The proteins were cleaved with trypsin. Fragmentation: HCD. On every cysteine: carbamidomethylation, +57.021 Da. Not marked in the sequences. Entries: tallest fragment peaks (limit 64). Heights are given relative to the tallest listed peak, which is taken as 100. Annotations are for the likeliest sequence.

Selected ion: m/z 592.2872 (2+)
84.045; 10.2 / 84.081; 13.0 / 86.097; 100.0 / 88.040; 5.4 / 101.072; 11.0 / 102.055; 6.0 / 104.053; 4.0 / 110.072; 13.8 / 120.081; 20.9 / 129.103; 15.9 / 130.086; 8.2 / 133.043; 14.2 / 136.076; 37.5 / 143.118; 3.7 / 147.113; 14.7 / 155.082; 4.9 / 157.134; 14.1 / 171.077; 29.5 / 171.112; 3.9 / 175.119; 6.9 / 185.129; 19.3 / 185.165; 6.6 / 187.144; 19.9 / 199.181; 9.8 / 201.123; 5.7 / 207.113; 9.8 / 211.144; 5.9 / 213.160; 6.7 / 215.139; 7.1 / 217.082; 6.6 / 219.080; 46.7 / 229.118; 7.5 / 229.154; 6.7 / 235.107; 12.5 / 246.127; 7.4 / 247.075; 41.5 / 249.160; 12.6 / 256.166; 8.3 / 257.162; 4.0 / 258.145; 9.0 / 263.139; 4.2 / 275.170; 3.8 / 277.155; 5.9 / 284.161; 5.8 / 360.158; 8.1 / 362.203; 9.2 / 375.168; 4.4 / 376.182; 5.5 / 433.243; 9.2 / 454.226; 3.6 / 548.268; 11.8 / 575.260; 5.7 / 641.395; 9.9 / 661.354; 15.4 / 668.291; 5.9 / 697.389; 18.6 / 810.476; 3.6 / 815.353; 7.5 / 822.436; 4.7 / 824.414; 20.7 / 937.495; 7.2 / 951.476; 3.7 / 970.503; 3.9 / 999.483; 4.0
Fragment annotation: {"immonium Q-NH3": 84.045, "immonium K-NH3": 84.081, "immonium L/I": 86.097, "a1+": 88.040, "immonium Q": 101.072, "immonium M": 104.053, "y1-H2O+": 129.103, "y1-NH3+": 130.086, "immonium Y": 136.076, "y1+": 147.113, "int(LD-CO)": 201.123, "a2+": 219.080, "int(LD)": 229.118, "b2+": 247.075, "int(LY-CO)": 249.160, "y2-H2O+": 257.162, "y2-NH3+": 258.145, "y2+": 275.170, "int(LY)": 277.155, "b3+": 360.158, "y3+": 362.203, "y4+": 433.243, "y5+": 548.268, "y6+": 661.354, "y7+": 824.414, "y8+": 937.495}
Top candidate: DMLYLDASQK 99%
Modifications: none | Chemical formula: C51H82N12O18S | Calculated monoisotopic mass: 1182.5591 Da | Cleavages seen: 8 of 9 | Order not shown by the fragments: D1-M2